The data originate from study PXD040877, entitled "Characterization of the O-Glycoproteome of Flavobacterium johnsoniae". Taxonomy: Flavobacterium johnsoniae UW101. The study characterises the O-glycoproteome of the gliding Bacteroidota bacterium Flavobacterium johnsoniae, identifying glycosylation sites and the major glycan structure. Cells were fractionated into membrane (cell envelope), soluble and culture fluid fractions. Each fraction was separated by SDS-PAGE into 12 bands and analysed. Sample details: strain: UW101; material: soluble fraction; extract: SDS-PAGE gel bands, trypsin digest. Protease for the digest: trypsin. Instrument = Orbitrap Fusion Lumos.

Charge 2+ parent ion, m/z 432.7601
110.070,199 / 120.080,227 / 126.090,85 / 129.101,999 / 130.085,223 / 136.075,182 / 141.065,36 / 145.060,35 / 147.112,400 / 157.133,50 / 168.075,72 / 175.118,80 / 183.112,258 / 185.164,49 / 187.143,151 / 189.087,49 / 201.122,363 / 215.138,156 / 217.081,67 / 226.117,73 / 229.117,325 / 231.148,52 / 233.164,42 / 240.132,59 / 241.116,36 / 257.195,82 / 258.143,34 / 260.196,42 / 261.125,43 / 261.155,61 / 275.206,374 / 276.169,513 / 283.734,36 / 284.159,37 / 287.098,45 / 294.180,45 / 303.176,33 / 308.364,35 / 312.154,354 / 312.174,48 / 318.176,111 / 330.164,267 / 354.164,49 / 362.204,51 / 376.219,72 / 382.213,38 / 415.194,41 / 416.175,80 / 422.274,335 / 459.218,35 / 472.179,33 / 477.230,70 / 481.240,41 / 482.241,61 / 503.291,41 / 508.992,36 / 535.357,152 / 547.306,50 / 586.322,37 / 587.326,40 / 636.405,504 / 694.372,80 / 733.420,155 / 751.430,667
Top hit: LDTLFKK (prob. 0.99)
Elemental formula: C41H69N9O11
Monoisotopic mass: 863.5117 Da
Error: -6.9 ppm
Intensity explained: 72%
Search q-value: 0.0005
Source protein: Uncharacterized protein (Fjoh_4324, A5FBU3)
Observed mass: 863.506 Da
Residues the ladder does not order: none
Labelled peaks: [(120.08, "immonium F"), (129.10, "y1-H2O"), (130.09, "y1-NH3"), (147.11, "y1"), (187.14, "internal TL-CO"), (189.09, "internal DT-CO"), (201.12, "a2"), (215.14, "internal TL"), (217.08, "internal DT"), (229.12, "b2"), (257.20, "y2-H2O"), (275.21, "y2"), (276.17, "internal FK"), (312.15, "b3-H2O"), (330.16, "b3"), (362.20, "internal TLF"), (376.22, "y6^2"), (422.27, "y3"), (477.23, "internal DTLF"), (535.36, "y4"), (636.41, "y5"), (733.42, "y6-H2O"), (751.43, "y6")]